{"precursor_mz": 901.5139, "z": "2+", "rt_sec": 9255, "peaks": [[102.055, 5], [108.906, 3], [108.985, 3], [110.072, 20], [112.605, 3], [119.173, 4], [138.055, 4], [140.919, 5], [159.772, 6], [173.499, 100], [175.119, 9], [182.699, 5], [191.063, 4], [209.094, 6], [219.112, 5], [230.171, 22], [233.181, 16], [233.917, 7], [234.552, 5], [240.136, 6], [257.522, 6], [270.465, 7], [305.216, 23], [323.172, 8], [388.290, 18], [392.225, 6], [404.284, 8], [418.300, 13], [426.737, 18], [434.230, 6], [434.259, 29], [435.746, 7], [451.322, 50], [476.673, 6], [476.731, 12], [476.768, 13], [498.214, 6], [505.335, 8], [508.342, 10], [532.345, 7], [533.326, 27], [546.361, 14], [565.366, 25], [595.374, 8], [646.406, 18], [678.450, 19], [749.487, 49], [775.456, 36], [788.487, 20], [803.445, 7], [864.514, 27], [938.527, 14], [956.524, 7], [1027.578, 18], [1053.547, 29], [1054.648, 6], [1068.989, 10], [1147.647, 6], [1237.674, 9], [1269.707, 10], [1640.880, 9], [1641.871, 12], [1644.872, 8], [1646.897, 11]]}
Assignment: (+304.21)-EVLEYN(+0.98)ALGGK(+304.21)
Match confidence: confident, 99%
PTMs: a TMTpro tag on the N-terminus, deamidation on N6 and a TMTpro tag on K11; Calculated monoisotopic mass: 1801.0119 Da; Precursor error: +0.8 ppm; Taxon: Mus musculus; Order taken from the database: none
What each peak is: 451.322 y1 | 508.342 y2 | 565.366 y3 | 678.450 y4 | 749.487 y5 | 864.514 y6 | 1027.578 y7 | 1269.707 y9 | 434.259 b1 | 533.326 b2 | 646.406 b3 | 775.456 b4 | 938.527 b5 | 1053.547 b6 | 1237.674 b8 | 505.335 a2 | 102.055 immonium E | 305.216 tag ion

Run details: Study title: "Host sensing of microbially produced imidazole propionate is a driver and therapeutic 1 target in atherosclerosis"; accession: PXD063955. Organism(s): Mus musculus. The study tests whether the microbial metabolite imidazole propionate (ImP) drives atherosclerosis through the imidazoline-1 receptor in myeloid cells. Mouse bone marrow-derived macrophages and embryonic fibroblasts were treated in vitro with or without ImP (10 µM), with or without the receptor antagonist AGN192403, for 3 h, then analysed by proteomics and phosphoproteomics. The sample was digested using trypsin. The peptide ions were fragmented by HCD; the mass spectrometer was Orbitrap Fusion.